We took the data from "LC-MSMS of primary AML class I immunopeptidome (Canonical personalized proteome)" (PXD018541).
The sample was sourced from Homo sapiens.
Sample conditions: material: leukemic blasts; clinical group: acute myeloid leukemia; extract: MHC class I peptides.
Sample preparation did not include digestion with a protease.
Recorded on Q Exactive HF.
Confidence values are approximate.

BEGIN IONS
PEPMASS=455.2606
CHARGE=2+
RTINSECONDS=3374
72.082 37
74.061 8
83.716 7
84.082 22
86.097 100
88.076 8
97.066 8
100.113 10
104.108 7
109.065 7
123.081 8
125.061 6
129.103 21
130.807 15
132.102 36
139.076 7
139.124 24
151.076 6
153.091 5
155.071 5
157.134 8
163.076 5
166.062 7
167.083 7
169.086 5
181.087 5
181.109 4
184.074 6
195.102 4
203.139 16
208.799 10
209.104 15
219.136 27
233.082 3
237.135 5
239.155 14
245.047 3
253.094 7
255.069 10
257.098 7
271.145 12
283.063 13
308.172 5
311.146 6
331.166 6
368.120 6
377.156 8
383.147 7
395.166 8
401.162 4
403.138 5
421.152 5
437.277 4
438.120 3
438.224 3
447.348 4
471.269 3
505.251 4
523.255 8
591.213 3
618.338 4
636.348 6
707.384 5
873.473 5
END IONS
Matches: {"VHAQSLAAL": "99%"}
Modified residues: none; Intensity explained: 33%; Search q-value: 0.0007; Observed mass: 908.507 Da; Residues whose order the peaks leave open: V1-H2, Q4-L6
Interpreted peaks:
72.082	imm V
86.097	imm L/I
132.102	y_1
203.139	y_2
237.135	b_2
308.172	b_3
505.251	b_5-18
618.338	b_6-18
636.348	b_6
707.384	b_7